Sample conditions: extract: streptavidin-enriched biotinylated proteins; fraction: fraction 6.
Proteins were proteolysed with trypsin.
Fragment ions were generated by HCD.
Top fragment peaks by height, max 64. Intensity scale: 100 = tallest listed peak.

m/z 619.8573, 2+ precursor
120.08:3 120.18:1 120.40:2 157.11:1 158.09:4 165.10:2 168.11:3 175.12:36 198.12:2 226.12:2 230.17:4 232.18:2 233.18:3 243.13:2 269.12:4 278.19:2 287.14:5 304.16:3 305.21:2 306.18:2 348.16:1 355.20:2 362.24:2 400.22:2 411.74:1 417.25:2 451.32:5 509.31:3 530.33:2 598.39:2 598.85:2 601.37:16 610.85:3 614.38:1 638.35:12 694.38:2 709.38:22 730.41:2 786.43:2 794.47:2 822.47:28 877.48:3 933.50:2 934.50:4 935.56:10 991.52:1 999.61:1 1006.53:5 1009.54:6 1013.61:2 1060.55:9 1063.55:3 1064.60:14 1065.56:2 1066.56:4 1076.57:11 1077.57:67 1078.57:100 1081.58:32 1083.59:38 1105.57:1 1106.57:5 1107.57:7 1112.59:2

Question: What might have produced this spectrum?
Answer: (tmtpro)-GFEALIER
Assignment confidence: 99%

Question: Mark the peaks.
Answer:
175.12: y1
822.47: b5
709.38: b4
601.37: y5
1064.60: b7
638.35: b3
935.56: b6
287.14: y2-17
158.09: y1-17
610.85: precursor-18(2+)
877.48: y7
120.08: imm(F)
509.31: b2
304.16: y2
794.47: a5
362.24: b1
400.22: y3-17
730.41: y6
305.21: tag ion
417.25: y3
530.33: y4
157.11: y1-18
348.16: internal-FEA

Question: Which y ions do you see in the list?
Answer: y1, y2, y3, y4, y5, y6 and y7.